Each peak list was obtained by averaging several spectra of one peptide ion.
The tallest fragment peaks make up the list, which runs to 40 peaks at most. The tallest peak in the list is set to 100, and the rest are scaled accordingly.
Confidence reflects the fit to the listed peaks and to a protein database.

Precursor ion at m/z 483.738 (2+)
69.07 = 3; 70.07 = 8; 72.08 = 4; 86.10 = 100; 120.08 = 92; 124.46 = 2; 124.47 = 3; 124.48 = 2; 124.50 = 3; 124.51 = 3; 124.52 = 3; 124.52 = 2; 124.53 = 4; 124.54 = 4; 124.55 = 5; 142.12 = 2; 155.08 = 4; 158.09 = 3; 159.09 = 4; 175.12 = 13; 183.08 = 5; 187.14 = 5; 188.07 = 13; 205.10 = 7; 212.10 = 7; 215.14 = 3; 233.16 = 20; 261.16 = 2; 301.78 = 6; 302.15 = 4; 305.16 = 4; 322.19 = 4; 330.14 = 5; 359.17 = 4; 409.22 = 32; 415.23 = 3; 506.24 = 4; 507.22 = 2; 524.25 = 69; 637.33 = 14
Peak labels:
| m/z | ion |
|---|---|
| 175.12 | y(1) |
| 322.19 | y(2) |
| 409.22 | y(3) |
| 524.25 | y(4) |
| 637.33 | y(5) |
| 183.08 | b(2) |
| 330.14 | b(3) |
| 158.09 | y(1)-NH3 |
| 305.16 | y(2)-NH3 |
| 506.24 | y(4)-H2O |
| 507.22 | y(4)-NH3 |
| 155.08 | a(2) |
| 302.15 | a(3) |
| 233.16 | internal FI-CO |
| 261.16 | internal FI |
| 86.10 | imm L/I |
| 120.08 | imm F |
Top hit: Q[Gln->pyro-Glu]AFIDSFR
How sure: firm, 99%
Modified residues: cyclisation to pyroglutamate on Q1; Calculated mass: 965.4607 Da; Organism: Escherichia coli

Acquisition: The sample derives from Escherichia coli. Fragmentation used: HCD.